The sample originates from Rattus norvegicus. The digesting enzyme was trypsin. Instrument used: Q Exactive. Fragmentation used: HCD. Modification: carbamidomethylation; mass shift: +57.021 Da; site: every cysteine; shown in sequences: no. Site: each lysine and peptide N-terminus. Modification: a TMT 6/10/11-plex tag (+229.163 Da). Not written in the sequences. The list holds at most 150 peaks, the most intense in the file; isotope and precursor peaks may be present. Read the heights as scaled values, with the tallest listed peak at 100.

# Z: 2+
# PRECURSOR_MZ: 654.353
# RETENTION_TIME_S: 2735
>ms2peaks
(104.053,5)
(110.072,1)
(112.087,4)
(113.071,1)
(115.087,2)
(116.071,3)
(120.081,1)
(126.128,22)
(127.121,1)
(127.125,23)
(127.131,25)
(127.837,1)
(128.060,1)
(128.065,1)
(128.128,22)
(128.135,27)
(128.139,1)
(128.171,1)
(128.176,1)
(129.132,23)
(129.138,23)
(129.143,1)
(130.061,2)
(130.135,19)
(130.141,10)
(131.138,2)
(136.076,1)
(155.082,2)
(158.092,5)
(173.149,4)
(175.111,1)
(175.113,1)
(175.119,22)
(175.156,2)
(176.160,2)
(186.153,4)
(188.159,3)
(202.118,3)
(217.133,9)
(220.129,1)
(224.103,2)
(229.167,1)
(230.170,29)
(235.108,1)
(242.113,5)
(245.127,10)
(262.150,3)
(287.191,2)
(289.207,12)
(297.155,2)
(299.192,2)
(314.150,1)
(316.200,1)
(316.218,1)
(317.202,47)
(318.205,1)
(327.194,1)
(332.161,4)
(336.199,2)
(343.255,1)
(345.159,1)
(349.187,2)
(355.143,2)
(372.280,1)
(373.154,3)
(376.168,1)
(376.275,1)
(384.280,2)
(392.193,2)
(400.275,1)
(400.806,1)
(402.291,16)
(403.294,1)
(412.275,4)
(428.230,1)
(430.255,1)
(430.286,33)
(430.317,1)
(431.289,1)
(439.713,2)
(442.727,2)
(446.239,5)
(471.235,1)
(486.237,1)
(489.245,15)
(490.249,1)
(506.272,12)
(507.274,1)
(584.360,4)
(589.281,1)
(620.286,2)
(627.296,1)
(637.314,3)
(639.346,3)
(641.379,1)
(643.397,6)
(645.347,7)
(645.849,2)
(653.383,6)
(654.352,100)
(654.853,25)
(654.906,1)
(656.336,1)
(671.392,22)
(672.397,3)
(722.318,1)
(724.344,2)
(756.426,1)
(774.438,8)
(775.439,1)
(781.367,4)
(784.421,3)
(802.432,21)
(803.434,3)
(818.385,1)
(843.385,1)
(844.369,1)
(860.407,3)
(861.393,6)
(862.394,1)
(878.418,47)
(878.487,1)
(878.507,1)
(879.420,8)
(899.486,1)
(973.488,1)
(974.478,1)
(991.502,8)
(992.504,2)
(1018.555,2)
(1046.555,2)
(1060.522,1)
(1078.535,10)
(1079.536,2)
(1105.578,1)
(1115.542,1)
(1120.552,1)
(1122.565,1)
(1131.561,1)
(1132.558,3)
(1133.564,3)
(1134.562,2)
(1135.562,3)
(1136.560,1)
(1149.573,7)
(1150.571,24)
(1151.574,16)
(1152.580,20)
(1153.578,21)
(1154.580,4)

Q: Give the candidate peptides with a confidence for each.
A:
* SLPGSMPFSR (99%)

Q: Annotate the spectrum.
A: 175.12 (y1); 262.15 (y2); 506.27 (y4); 637.31 (y5); 724.34 (y6); 781.37 (y7); 878.42 (y8); 439.71 (y8^2); 991.50 (y9); 317.20 (b1); 430.29 (b2); 584.36 (b4); 671.39 (b5); 802.43 (b6); 899.49 (b7); 1046.56 (b8); 158.09 (y1-NH3); 245.13 (y2-NH3); 392.19 (y3-NH3); 489.25 (y4-NH3); 620.29 (y5-NH3); 860.41 (y8-H2O); 861.39 (y8-NH3); 973.49 (y9-H2O); 974.48 (y9-NH3); 412.28 (b2-H2O); 784.42 (b6-H2O); 289.21 (a1); 402.29 (a2); 643.40 (a5); 774.44 (a6); 1018.56 (a8); 645.35 (prec-H2O^2); 654.35 (prec^2); 155.08 (int PG); 224.10 (int PGS-H2O); 235.11 (int FS); 242.11 (int PGS); 314.15 (int PFS-H2O); 332.16 (int PFS); 373.15 (int PGSM); 376.17 (int MPF); 104.05 (imm(M)); 112.09 (imm(R-NH3)); 120.08 (imm(F)); 230.17 (cleaved tag); 126.13 (reporter ion); 127.12 (reporter ion); 127.13 (reporter ion); 127.13 (reporter ion); 128.13 (reporter ion); 128.14 (reporter ion); 128.14 (reporter ion); 129.13 (reporter ion); 129.14 (reporter ion); 129.14 (reporter ion); 130.14 (reporter ion); 130.14 (reporter ion); 131.14 (reporter ion); 318.21 (b1 M+1); 403.29 (a2 M+1); 431.29 (b2 M+1); 490.25 (y4-NH3 M+1); 507.27 (y4 M+1); 645.85 (prec-H2O^2 M+1); 654.85 (prec^2 M+1); 672.40 (b5 M+1); 775.44 (a6 M+1); 803.43 (b6 M+1); 862.39 (y8-NH3 M+1); 879.42 (y8 M+1); 992.50 (y9 M+1)

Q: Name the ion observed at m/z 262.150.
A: m/z 262.150 is labelled y2, which refers to the last 2 residues (SR), charge 1+.